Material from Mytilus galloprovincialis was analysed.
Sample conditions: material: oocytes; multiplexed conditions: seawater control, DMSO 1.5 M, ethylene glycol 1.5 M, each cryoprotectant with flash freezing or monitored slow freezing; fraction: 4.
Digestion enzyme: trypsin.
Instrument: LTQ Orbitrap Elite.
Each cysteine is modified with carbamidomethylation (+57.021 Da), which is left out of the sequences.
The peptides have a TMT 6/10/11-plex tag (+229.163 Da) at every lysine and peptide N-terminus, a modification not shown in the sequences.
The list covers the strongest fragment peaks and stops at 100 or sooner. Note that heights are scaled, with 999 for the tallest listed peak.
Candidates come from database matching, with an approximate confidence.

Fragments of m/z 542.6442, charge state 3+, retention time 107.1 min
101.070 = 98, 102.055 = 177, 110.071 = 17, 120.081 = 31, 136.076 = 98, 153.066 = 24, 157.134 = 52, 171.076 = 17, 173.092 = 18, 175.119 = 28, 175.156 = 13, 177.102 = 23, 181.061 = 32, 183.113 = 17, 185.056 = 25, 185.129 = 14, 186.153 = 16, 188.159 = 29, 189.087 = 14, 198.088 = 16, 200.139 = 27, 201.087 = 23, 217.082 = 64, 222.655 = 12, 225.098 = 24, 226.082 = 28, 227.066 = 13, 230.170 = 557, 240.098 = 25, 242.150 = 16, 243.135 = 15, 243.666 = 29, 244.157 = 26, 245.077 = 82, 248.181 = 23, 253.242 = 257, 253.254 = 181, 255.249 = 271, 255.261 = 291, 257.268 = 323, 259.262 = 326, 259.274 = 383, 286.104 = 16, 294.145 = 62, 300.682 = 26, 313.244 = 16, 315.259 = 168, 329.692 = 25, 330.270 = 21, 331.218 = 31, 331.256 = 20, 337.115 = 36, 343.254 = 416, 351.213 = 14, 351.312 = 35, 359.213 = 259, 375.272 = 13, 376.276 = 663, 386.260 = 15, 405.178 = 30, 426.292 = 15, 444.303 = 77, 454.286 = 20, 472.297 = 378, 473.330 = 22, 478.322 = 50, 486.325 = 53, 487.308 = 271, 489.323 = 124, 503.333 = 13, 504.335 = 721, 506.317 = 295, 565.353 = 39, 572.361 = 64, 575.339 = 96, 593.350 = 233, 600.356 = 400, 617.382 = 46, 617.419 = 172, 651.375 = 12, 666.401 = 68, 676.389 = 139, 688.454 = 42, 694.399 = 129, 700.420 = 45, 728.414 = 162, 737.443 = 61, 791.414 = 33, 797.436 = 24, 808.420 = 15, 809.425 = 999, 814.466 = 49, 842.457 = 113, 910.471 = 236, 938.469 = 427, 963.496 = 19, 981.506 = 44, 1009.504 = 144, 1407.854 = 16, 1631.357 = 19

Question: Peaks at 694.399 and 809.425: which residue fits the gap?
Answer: A residue mass of 115.027, that of aspartate (D), matches the observed gap of 115.026.

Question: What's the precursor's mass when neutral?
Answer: 1624.911 Da, which is the difference m/z − 1.00728 multiplied by 3.

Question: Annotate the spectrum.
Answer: y1 +K at 376.28, y2 +Q at 504.34, y3 +L at 617.42, y4 +A at 688.45, b1 +L at 343.25, b2 +Y at 506.32, b3 +S at 593.35, b4 +T at 694.40, b5 +D at 809.43, b6 +E at 938.47, b7 +A at 1009.50, y2-H2O at 486.33, y2-NH3 at 487.31, y2-NH3^2 at 244.16, b3-H2O at 575.34, b4-H2O at 676.39, b5-H2O at 791.41, a1 at 315.26, a2 at 478.32, a3 at 565.35, a4 at 666.40, a6 at 910.47, a7 at 981.51, int. AL-CO at 157.13, int. ST-H2O at 171.08, int. EA-CO at 173.09, int. AL at 185.13, int. ST at 189.09, int. EA at 201.09, int. TD at 217.08, int. DE-H2O at 227.07, int. LQ at 242.15, int. DE at 245.08, Q immonium at 101.07, E immonium at 102.06, Y immonium at 136.08, cleaved tag at 230.17

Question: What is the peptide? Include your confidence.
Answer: LYSTDEALQK
Estimated confidence: secure, 99%

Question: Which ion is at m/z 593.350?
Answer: It is b3 at m/z 593.350: the first 3 residues (LYS), charge 1+.

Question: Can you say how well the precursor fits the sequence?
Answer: We calculate m/z 542.6432, so the error is +1.8 ppm.

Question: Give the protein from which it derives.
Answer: Enoyl-CoA delta isomerase 1, mitochondrial (MGAL_10B027626, A0A8B6DKX6), residues 189 to 198.